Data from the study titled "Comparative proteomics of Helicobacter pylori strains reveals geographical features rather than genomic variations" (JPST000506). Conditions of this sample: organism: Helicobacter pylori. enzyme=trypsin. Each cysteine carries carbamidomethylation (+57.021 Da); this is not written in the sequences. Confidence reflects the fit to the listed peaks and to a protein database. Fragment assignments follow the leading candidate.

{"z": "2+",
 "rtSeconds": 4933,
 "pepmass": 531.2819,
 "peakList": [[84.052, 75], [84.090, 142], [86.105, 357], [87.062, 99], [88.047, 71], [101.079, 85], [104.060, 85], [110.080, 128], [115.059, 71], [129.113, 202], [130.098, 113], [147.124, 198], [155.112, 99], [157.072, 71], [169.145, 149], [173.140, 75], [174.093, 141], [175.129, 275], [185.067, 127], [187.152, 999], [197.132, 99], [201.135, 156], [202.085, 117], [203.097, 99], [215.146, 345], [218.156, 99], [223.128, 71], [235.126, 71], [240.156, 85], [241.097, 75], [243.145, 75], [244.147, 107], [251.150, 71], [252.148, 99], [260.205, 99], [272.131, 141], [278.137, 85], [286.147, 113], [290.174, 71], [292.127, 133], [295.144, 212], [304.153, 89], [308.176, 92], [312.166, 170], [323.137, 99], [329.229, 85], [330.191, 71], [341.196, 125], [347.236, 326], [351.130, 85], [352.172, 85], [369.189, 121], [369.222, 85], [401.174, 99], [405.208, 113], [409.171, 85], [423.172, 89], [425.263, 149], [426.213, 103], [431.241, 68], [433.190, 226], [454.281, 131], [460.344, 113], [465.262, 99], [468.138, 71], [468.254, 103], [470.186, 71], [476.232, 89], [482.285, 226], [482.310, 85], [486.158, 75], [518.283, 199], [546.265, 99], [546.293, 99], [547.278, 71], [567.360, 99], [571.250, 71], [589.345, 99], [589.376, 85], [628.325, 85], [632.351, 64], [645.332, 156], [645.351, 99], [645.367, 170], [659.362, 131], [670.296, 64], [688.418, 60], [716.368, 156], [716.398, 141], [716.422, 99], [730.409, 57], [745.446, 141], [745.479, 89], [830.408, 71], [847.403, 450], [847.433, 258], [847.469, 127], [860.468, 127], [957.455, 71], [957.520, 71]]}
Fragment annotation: {"589.345": "y5+", "688.418": "y6+", "745.446": "y7+", "860.468": "y8+", "202.085": "b2+"}
Proposed sequence: NSDGVEISLK, probable, 90%
Formula: C44H76N12O18
Precursor mass error: +8.7 ppm
Share of listed intensity explained: 4%
Source protein: Putative peroxiredoxin bcp (bcp, P55979)
Protein positions: 17-26
Observed mass: 1060.549 Da
Residues the ladder does not order: N1-S2, E6-K10